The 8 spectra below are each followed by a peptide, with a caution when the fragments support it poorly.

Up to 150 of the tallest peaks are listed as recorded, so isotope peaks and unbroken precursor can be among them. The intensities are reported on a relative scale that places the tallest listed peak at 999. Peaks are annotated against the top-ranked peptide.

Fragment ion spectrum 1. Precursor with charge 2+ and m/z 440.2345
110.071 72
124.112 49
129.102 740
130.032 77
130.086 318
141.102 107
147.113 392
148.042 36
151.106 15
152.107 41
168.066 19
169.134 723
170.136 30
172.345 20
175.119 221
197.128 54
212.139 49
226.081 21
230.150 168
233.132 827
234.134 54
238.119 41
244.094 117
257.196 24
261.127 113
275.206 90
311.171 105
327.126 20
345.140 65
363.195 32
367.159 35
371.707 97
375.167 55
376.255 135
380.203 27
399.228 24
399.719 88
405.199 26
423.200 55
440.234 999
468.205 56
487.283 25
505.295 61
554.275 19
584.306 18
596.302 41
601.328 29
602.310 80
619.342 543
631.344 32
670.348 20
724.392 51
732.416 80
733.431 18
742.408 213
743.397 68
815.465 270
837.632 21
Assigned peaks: precursor²⁺ 440.234; a2 233.132; y1-H2O 129.102; y5 619.342; y1 147.113; y1-NH3 130.086; int TK 230.150; y3 376.255; int NE 244.094; b2 261.127; b3-CH4SO 311.171; y2 275.206; y5-NH3 602.310; y6 732.416; int NET 345.140; y4 505.295; b3 375.167; b2-CH4SO 197.128; a2+i 234.134; int TK-H2O 212.139; y5-H2O 601.328; y4-H2O 487.283; y2-H2O 257.196; int NE-H2O 226.081
Suggested sequence: M(ox)INETKK (prob. 99%)
Molecular formula: C36H66N10O13S
Monoisotopic mass: 878.4532 Da
Share of listed intensity explained: 66%
Protein: Aspartate-semialdehyde dehydrogenase (asd, Q04797)

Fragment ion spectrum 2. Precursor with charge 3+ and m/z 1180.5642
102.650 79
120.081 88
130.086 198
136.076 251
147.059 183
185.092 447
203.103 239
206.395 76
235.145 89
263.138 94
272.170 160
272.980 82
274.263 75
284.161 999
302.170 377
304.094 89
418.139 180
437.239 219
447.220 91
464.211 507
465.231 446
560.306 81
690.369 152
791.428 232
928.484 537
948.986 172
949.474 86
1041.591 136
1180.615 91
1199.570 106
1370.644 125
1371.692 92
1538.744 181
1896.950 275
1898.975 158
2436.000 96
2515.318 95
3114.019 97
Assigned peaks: b3-H2O 284.161; y8 928.484; y4 464.211; b2-H2O 185.092; b4 465.231; b3 302.170; y17 1896.950; Imm-Y 136.076; b2 203.103; y7 791.428; a4 437.239; b26²⁺ 1538.744; int C[+71.0371]EN 418.139; y17²⁺ 948.986; y6 690.369; y21²⁺ 1199.570; int VY 263.138; b4-H2O 447.220; int VY-CO 235.145; int C[+71.0371]E 304.094; Imm-F 120.081; b5-H2O 560.306
Suggested sequence: TTVYIC[+71.0371]ENFAC[+71.0371]QQPTTNIEEAIHTLISSRD (prob. 90%)
Protein: Uncharacterized protein YyaL (yyaL, P37512)

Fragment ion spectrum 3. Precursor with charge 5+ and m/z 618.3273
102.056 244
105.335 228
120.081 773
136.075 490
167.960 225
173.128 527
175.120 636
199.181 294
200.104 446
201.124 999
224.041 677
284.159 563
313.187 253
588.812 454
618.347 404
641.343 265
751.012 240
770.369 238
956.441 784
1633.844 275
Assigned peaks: y8 956.441; y1 175.120; b11²⁺ 588.812; b3 200.104; y5 641.343; b4 313.187; Imm-E 102.056
Suggested sequence: GAAIVVNRHEEILESVTSLLADEDTLHR (prob. 90%)
Molecular formula: C132H219N39O46
Monoisotopic mass: 3086.5996 Da
Share of listed intensity explained: 34%
Protein: Processive diacylglycerol beta-glucosyltransferase (ugtP, P54166)

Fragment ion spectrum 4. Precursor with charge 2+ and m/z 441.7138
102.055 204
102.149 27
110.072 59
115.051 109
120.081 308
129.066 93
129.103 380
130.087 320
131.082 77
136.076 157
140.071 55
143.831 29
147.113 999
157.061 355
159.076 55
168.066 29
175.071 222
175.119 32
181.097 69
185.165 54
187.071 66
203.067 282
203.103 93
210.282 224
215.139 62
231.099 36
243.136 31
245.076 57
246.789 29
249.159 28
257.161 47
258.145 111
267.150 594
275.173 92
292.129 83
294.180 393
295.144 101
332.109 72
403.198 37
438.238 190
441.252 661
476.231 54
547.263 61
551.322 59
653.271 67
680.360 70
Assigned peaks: y1 147.113; y1-H2O 129.103; y1-NH3 130.087; b2 203.067; a2 175.071; Imm-E 102.055; y3 438.238; Imm-Y 136.076; y2-NH3 258.145; y2 275.173; b3 332.109; y5 680.360; y4 551.322; y2-H2O 257.161
Suggested sequence: SDELYQK (prob. 99%)
Molecular formula: C38H59N9O15
Monoisotopic mass: 881.4131 Da
Share of listed intensity explained: 44%
Protein: ATP-dependent helicase/nuclease subunit A (addA, P23478)

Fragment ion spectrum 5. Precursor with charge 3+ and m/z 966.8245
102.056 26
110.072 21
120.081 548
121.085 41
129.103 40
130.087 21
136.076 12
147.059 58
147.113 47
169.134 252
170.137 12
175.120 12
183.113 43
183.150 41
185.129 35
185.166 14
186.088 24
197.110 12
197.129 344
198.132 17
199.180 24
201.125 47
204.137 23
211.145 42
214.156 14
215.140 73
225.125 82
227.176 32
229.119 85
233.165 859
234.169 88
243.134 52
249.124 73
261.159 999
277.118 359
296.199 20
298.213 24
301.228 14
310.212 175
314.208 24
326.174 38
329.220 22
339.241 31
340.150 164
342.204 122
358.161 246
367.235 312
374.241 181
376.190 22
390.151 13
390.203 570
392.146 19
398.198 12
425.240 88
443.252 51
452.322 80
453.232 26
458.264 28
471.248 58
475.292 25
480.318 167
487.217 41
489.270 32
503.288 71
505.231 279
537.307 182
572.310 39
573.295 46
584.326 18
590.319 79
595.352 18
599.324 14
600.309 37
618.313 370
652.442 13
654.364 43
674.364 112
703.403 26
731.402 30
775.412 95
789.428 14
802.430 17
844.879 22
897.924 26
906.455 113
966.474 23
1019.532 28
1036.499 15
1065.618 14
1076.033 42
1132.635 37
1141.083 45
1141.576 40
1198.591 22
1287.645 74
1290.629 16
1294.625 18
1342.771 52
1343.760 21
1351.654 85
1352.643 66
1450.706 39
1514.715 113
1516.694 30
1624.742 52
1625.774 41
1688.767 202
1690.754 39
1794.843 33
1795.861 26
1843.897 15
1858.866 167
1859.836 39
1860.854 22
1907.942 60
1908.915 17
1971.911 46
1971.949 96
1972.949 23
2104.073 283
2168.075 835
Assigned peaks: b2 261.159; a2 233.165; y19 2168.075; b3 390.203; Imm-F 120.081; b5 618.313; int FE 277.118; int PV 197.129; int PVLG 367.235; y19-CH4SO 2104.073; int FELD 505.231; int PV-CO 169.134; int ELD 358.161; y14 1688.767; y5 537.307; y4 374.241; int IPV 310.212; int PVLGI 480.318; y16 1858.866; int ELD-H2O 340.150; int LDI 342.204; y13 1514.715; y8 906.455; y6 674.364; y17 1971.949; y7 775.412; a2+i 234.169; int DIPV 425.240; y12 1351.654; int LD 229.119; int EL-H2O 225.125; a5 590.319; int EL-CO 215.140; int FE-CO 249.124; b4 503.288; int ELDI 471.248; int EL 243.134; y1 147.113; int LD-CO 201.125; y20²⁺ 1141.083; int PVLGIC[+71.0371] 654.364; int IP 211.145; y19-NH3²⁺ 1076.033; int IP-CO 183.150; Imm-F+i 121.085; y1-H2O 129.103; y20²⁺+i 1141.576; int DIP 326.174; b5-H2O 600.309; b6 731.402; y9 1019.532; a6 703.403; Imm-E 102.056; a4 475.292; y17+i 1972.949; y2 204.137; y14²⁺ 844.879; y21²⁺ 1198.591; y1-NH3 130.087; Imm-H 110.072; y11 1294.625; int PV+i 198.132; Imm-Y 136.076; int PV-CO+i 170.137
Suggested sequence: IFELDIPVLGIC[+71.0371]YGM[+15.9949]QLMTHYLGGK (prob. 90%)
Protein: GMP synthase [glutamine-hydrolyzing] (guaA, P29727)

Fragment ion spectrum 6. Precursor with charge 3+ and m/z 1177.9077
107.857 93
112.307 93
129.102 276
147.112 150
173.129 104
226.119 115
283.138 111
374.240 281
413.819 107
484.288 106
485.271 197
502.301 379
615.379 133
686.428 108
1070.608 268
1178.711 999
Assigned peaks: y4 502.301; y3 374.240; y1-H2O 129.102; y4-NH3 485.271; y1 147.112; y5 615.379; int PQ 226.119; int PQG 283.138; y6 686.428; y4-H2O 484.288; a2 173.129
Suggested sequence: TVPQGMSALLAFNPDQEAEANEANM(ox)LSAIQQVK (prob. 40%); TVPQGM(ox)SALLAFNPDQEAEANEANMLSAIQQVK (prob. 15%)
Positional isomers that this scan does not fully resolve.

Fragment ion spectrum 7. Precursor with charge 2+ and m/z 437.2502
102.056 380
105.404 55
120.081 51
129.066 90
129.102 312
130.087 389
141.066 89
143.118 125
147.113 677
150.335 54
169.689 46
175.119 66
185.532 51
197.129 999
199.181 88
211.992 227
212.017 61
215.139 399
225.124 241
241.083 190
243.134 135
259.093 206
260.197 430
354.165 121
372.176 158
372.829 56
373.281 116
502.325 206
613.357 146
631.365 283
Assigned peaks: y1 147.113; y2 260.197; a2 215.139; y1-NH3 130.087; a1 102.056; y1-H2O 129.102; y5 631.365; b2-H2O 225.124; y4 502.325; int EE 259.093; int EE-H2O 241.083; b3 372.176; y5-H2O 613.357; b2 243.134; b3-H2O 354.165; y3 373.281
Suggested sequence: ELEELLK (prob. 85%); EIEELIK (prob. 5%); ELEEIIK (prob. 5%)
The I/L forms fit the peaks equally well.
Molecular formula: C39H68N8O14
Monoisotopic mass: 872.4855 Da
Share of listed intensity explained: 68%

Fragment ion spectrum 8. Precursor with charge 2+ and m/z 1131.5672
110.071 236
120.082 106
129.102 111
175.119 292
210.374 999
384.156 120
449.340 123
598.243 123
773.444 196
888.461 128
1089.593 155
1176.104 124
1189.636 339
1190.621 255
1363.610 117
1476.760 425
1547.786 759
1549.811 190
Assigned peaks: y14 1547.786; y13 1476.760; y11 1189.636; y1 175.119; y7 773.444; y8 888.461; b6-H2O 598.243
Suggested sequence: ESVENGVAC[+71.0371]LTSLDTAEAILR (prob. 90%)
Protein: Carbamoyl phosphate synthase pyrimidine-specific large chain (pyrAB, P25994)

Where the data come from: Origin (species): Bacillus subtilis subsp. subtilis str. 168. The digestion used trypsin. Instrument: Q Exactive.